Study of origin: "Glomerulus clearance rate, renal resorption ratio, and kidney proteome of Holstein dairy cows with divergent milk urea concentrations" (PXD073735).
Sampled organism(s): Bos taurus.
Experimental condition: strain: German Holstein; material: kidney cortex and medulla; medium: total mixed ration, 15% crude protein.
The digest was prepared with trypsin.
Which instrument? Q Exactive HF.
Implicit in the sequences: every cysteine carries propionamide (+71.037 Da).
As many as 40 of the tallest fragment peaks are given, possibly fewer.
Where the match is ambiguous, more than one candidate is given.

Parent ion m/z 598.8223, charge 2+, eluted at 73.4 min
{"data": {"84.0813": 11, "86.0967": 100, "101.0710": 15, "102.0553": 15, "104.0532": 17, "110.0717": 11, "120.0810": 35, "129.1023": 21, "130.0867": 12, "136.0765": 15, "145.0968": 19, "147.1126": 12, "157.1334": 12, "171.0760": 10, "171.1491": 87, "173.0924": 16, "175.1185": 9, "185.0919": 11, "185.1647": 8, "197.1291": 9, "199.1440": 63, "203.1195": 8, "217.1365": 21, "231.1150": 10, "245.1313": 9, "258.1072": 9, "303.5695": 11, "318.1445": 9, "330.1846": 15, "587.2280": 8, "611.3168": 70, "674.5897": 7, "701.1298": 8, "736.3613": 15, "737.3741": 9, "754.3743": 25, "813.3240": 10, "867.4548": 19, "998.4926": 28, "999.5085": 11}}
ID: VVMIE[Methyl]PGYFK, probable, 90%
PTMs: methylation on E5; Elemental formula: C58H89N11O14S; Taxon: Bos taurus
Marked peaks:
84.0813 → imm(K-NH3)
86.0967 → imm(L/I)
104.0532 → imm(M)
120.0810 → imm(F)
129.1023 → y1-H2O
130.0867 → y1-NH3
136.0765 → imm(Y)
147.1126 → y1
171.1491 → a2
199.1440 → b2
203.1195 → internal VM-CO
217.1365 → internal MI-CO
231.1150 → internal VM
245.1313 → internal MI
318.1445 → internal PGY
330.1846 → b3
611.3168 → y5
736.3613 → y6-H2O
754.3743 → y6
867.4548 → y7
998.4926 → y8